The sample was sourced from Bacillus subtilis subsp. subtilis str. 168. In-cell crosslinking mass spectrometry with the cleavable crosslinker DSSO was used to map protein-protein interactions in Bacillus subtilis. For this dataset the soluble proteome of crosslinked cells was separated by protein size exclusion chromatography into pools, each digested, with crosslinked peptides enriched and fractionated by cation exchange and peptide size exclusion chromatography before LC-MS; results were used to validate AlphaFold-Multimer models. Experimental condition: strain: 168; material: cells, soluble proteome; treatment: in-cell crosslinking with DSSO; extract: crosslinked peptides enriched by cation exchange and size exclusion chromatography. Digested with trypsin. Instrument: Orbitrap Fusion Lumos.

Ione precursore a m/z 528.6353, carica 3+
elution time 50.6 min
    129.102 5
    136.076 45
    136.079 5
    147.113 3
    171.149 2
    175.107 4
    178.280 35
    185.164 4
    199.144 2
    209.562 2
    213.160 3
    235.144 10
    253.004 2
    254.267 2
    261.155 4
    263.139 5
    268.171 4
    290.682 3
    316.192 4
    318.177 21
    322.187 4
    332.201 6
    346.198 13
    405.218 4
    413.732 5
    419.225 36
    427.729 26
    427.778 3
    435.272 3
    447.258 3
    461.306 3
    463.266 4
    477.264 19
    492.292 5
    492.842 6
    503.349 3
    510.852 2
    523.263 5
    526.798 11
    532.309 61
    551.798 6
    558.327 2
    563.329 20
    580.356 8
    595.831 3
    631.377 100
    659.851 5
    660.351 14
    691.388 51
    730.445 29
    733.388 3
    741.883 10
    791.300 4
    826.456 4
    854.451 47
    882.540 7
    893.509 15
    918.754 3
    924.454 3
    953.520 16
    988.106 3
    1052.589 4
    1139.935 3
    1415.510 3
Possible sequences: {"IHALGAQYVVITGGGK": 0.99}
Precursor mass error: +0.6 ppm
Matched intensity: 77%
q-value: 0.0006
Precursor neutral mass: 1582.884 Da
Assigned peaks: 129.102 y1-H2O, 136.076 imm. Y, 147.113 y1, 171.149 int. VV-CO, 185.164 int. VI-CO, 199.144 int. VV, 213.160 int. VI, 235.144 int. YV-CO, 261.155 y3, 263.139 int. YV, 316.192 y7 2+, 318.177 y4, 322.187 b3, 346.198 b7 2+, 419.225 y5, 427.729 b8 2+, 435.272 b4, 447.258 y9 2+, 477.264 b9 2+, 492.292 b5, 526.798 b10 2+, 532.309 y6, 563.329 b6, 631.377 y7, 691.388 b7, 730.445 y8, 826.456 a8, 854.451 b8, 893.509 y9, 953.520 b9, 1052.589 b10